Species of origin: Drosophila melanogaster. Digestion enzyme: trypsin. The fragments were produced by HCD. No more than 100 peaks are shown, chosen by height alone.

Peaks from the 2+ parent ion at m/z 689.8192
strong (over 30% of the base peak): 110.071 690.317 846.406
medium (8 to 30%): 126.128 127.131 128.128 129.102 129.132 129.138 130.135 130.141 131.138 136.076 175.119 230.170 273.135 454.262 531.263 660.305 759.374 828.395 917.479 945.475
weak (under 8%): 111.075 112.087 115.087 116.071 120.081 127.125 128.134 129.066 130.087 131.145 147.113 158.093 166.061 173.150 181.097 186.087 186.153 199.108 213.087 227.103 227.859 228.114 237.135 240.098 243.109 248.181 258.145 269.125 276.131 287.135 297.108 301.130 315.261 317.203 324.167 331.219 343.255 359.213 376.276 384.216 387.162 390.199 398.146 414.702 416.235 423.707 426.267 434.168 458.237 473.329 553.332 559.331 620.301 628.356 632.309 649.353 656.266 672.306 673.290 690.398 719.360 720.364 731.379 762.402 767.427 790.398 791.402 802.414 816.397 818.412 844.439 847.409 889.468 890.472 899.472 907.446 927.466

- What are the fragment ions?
  110.071 is immonium H | 111.075 is immonium H isotope | 126.128 is reporter ion | 127.125 is reporter ion | 127.131 is reporter ion | 128.128 is reporter ion | 128.134 is reporter ion | 129.132 is reporter ion | 129.138 is reporter ion | 130.135 is reporter ion | 130.141 is reporter ion | 131.138 is reporter ion | 131.145 is reporter ion | 136.076 is immonium Y | 230.170 is intact tag | 237.135 is internal-VH | 273.135 is internal-HY-CO | 297.108 is y2 | 301.130 is internal-HY | 324.167 is internal-SVH | 331.219 is a1 | 359.213 is b1 | 416.235 is b2 | 434.168 is y3 | 531.263 is b3 | 632.309 is a4 | 660.305 is b4 | 731.379 is a5 | 759.374 is b5 | 818.412 is a6 | 828.395 is b6-H2O | 846.406 is b6 | 847.409 is b6 isotope | 917.479 is a7 | 927.466 is b7-H2O | 945.475 is b7

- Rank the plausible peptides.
  - [TMT6plex]-EGDEVSVHYD, 99%

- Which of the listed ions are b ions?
  b1, b2, b3, b4, b5, b6 and b7.

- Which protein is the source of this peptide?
  GM14617p (Mccc1, Q9V9T5), residues 401 to 410.